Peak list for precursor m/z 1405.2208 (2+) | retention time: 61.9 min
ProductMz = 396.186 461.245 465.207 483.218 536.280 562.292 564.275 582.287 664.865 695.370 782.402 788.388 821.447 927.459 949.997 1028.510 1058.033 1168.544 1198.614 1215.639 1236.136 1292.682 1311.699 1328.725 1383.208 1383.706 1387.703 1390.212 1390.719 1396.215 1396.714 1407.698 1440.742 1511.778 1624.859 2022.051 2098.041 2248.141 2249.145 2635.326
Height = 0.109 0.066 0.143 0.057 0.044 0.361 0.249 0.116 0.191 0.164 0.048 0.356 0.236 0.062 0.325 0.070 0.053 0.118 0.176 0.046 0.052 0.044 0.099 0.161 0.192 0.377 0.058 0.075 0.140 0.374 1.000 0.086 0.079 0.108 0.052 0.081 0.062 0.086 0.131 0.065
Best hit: (pyro)-QNLGSVLSEQELAELGLTRPETSAQR
Certainty: 99%
Modified residues: cyclisation to pyroglutamate on the N-terminus
Formula: C118H197N35O44
Error: +0.6 ppm
Share of listed intensity explained: 82%
Protein match: Sll1835 protein (sll1835, P73111)
Order not shown by the fragments: Q1-N2, Q10-E11, L12-E14, G16-R19, P20-E21, S23-Q25
Matched peaks: 396.19 b4; 461.25 y4; 465.21 b5-H2O; 483.22 b5; 562.29 y5; 564.28 b6-H2O; 582.29 b6; 695.37 b7; 782.40 b8; 788.39 y7; 821.45 y15(2+); 927.46 y8-NH3; 950.00 y17(2+); 1028.51 y9-NH3; 1058.03 y19(2+); 1168.54 b11; 1198.61 y11-NH3; 1215.64 y11; 1236.14 y23(2+); 1292.68 y24(2+); 1311.70 y12-NH3; 1328.73 y12; 1396.22 p-H2O(2+); 1396.71 p-NH3(2+); 1440.74 y13-NH3; 1511.78 y14-NH3; 1624.86 y15-NH3; 2022.05 b19; 2098.04 y19-NH3; 2248.14 b21; 2249.15 b21 iso1; 2635.33 b25

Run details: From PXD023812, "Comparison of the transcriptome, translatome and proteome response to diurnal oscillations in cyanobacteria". The sample material stems from Synechocystis sp. PCC 6803 substr. GT-I. The digestion used trypsin. Fragmentation was carried out by HCD, with Q Exactive HF as the instrument.